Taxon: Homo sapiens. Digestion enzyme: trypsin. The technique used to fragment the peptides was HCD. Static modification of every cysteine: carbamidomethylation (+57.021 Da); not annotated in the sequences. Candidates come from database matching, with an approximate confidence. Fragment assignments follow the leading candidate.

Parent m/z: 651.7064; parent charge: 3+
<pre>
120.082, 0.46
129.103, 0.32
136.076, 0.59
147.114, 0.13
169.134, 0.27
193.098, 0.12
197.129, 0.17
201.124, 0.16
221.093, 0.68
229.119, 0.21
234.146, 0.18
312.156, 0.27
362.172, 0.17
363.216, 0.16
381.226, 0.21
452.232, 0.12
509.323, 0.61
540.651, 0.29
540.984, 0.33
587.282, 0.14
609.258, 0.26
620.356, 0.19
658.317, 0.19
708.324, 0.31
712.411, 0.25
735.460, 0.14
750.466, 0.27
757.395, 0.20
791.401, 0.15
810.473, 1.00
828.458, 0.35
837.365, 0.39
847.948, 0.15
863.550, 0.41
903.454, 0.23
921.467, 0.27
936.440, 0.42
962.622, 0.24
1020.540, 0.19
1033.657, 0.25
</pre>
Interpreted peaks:
y(1) +K	147.114
y(4) +PHK	509.323
y(6) +LQ	750.466
y(7) +L	863.550
y(8) +V	962.622
y(9) +A	1033.657
y(12)++ +N[Deamidated]FQ	712.411
y(14)++ +PV	810.473
y(14)+++	540.651
b(2) +YG	221.093
y(1)-H2O	129.103
y(5)-NH3	620.356
a(2)	193.098
internal PV-CO	169.134
internal PV	197.129
internal PVN[Deamidated]	312.156
internal VN[Deamidated]F	362.172
internal PHK	363.216
internal PVN[Deamidated]FQ	587.282
F immonium	120.082
Y immonium	136.076
y(14)+++ M+1	540.984
Candidates:
1. YGLPVN[Deamidated]FQAVLLQPHKK: low
2. YGLPVNFQ[Deamidated]AVLLQPHKK: low
Organism: Homo sapiens; Measured neutral mass: 1952.097 Da